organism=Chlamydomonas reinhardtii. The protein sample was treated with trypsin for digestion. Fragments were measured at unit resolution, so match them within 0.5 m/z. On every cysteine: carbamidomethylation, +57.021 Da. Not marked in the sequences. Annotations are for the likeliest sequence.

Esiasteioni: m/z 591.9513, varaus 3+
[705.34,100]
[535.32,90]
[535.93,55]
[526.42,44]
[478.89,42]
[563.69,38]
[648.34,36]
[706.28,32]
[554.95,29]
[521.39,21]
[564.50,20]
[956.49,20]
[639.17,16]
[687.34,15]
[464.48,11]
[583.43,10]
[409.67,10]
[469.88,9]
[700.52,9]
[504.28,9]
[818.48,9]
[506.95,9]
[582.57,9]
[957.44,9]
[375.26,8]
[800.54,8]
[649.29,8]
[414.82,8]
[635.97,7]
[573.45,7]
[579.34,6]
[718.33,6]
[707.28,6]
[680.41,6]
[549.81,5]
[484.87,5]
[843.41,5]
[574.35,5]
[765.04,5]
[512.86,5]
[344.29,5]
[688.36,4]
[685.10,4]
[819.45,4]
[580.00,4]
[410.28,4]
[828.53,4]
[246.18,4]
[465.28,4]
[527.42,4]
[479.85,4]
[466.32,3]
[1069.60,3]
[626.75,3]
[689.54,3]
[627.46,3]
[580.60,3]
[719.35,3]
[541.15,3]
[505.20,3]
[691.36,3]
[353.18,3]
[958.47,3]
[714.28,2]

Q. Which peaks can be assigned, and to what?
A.
- 246.18: y2 +AR
- 375.26: y3 +E
- 504.28: y4 +E
- 648.34: y6 +GS
- 705.34: y7 +G
- 353.18: y7 2+
- 818.48: y8 +L
- 409.67: y8 2+
- 714.28: b6
- 843.41: b7 +E
- 956.49: b8 +L
- 478.89: b8 2+
- 1069.60: b9 +L
- 535.32: b9 2+
- 563.69: b10 2+ +G
- 635.97: b12 2+ +GS
- 700.52: b13 2+ +E
- 765.04: b14 2+ +E
- 800.54: b15 2+ +A
- 687.34: y7-H2O
- 469.88: b8-H2O 2+
- 554.95: b10-H2O 2+
- 583.43: b11-H2O 2+
- 505.20: y4 13C
- 649.29: y6 13C
- 706.28: y7 13C
- 819.45: y8 13C
- 957.44: b8 13C

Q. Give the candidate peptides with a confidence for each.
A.
#1 TPQHYSELLGGSEEAR, 0.99

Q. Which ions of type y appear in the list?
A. y2, y3, y4, y6, y7 and y8.

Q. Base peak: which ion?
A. The ion at m/z 705.34 is y7, corresponding to the last 7 residues (GGSEEAR), charge 1+.

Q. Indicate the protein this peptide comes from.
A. tRNA (guanine(9)-N(1))-methyltransferase (CHLRE_06g278500v5, A0A2K3DPJ9), residues 212 to 227.

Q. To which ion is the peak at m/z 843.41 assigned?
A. The ion b7 gives the peak at m/z 843.41; it corresponds to the first 7 residues (TPQHYSE), charge 1+.